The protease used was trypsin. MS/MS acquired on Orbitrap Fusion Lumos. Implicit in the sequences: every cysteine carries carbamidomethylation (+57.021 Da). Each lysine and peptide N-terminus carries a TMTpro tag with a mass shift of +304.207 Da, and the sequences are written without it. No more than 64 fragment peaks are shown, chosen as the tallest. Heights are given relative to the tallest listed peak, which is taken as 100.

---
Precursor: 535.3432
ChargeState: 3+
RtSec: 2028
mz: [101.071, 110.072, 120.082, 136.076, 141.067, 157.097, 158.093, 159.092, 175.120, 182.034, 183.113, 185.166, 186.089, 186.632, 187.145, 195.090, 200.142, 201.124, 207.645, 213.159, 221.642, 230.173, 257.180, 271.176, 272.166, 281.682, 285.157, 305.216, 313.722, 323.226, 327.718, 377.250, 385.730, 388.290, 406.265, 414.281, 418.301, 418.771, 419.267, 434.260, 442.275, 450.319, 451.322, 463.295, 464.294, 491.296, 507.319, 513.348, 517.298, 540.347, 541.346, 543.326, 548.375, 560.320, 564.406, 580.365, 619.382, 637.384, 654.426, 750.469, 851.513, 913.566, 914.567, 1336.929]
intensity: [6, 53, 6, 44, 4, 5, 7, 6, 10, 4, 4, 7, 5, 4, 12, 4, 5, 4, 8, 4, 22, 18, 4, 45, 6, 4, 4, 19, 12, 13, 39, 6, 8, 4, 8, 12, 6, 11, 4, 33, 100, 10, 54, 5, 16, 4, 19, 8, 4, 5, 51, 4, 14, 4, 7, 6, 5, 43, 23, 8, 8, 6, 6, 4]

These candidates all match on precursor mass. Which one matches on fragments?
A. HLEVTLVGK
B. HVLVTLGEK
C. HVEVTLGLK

Choice B, HVLVTLGEK.

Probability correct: 99%
Ions assigned:
mz,ion
110.07,imm(H)
183.11,int(VT-H2O)
185.17,int(VL-CO)
201.12,int(VT)
213.16,int(VL)
221.64,b1++
271.18,b2++
281.68,y2-H2O++
305.22,intact tag
327.72,b3++
377.25,b4++
414.28,a1+
418.77,b5-H2O++
442.28,b1+
451.32,y1+
513.35,a2+
541.35,b2+
580.37,y2+
619.38,y3-H2O+
637.38,y3+
654.43,b3+
750.47,y4+
851.51,y5+